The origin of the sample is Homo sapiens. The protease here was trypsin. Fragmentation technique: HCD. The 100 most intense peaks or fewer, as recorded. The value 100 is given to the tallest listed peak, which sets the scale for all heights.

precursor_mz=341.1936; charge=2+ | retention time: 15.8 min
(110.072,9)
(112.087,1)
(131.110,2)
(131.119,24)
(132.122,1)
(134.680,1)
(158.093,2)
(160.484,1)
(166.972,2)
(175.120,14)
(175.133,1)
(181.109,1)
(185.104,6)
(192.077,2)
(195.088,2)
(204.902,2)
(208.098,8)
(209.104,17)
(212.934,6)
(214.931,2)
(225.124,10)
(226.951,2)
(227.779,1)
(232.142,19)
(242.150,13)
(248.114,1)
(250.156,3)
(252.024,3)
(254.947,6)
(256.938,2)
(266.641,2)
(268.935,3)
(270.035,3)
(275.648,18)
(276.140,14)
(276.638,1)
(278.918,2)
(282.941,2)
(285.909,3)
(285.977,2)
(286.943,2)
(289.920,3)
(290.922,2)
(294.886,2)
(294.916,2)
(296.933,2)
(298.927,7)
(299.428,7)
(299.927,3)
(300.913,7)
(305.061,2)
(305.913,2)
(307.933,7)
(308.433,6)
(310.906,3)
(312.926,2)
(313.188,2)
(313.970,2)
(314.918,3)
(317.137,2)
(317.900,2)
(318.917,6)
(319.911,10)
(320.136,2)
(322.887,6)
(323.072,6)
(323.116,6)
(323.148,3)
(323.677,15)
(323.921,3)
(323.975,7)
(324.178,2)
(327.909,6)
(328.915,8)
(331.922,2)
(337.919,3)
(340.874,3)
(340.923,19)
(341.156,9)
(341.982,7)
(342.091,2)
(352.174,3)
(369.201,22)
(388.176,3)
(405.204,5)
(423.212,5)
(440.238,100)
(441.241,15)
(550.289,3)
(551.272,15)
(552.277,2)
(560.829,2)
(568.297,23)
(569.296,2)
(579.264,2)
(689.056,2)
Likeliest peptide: LQAHGR
P(correct): 0.99
Calculated monoisotopic mass: 680.3718 Da
Mass error: +1.2 ppm
Explained intensity: 48%
Cleavages seen: 5 of 5
Measured neutral mass: 680.373 Da
Residues the ladder does not order: none
Peak labels: 110.07 is Imm-H | 112.09 is Imm-R-NH3 | 158.09 is y_1-NH3 | 175.12 is y_1 | 181.11 is internal AH-CO | 195.09 is internal HG | 209.10 is internal AH | 225.12 is b_2-NH3 | 232.14 is y_2 | 242.15 is b_2 | 276.14 is y_5-NH3++ | 313.19 is b_3 | 352.17 is y_3-NH3 | 369.20 is y_3 | 423.21 is y_4-NH3 | 440.24 is y_4 | 441.24 is y_4 13C | 551.27 is y_5-NH3 | 552.28 is y_5-NH3 13C | 568.30 is y_5 | 569.30 is y_5 13C